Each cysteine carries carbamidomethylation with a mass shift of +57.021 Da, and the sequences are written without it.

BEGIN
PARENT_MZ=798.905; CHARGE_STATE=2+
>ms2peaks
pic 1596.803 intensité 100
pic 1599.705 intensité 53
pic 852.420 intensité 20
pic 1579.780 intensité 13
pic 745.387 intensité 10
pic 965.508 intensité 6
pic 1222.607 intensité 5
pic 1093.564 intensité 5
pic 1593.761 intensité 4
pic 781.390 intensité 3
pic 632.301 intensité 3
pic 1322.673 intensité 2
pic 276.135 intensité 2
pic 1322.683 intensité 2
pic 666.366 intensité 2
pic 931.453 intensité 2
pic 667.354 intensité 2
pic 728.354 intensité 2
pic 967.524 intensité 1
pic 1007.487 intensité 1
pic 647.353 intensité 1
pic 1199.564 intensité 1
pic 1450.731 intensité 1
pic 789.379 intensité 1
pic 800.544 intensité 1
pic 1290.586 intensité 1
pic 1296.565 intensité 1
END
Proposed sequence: FQVEQIGENK(+86.04)YR, probable, 85%
Modified residues: hydroxyisobutyrylation on K10
Chemical formula: C71H109N19O23
Calculated monoisotopic mass: 1595.7944 Da
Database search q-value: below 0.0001
Protein: Microtubule-actin cross-linking factor 1, isoforms 6/7 (Macf1, Q69ZZ9)
Protein positions: 3056-3067
Measured neutral mass: 1595.795 Da
Annotation: 1596.803 (prec), 852.420 (y6), 745.387 (b6), 965.508 (y7), 1222.607 (y9), 1093.564 (y8), 632.301 (b5), 276.135 (b2), 666.366 (y4), 931.453 (b8), 728.354 (b6-NH3)

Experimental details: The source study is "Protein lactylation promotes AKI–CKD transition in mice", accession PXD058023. The sample derives from Mus musculus. Recorded for this sample: material: kidney. Protease: trypsin. These spectra were measured on timsTOF Pro. Processing: isotope clusters collapsed and converted to charge 1; other peaks left as measured.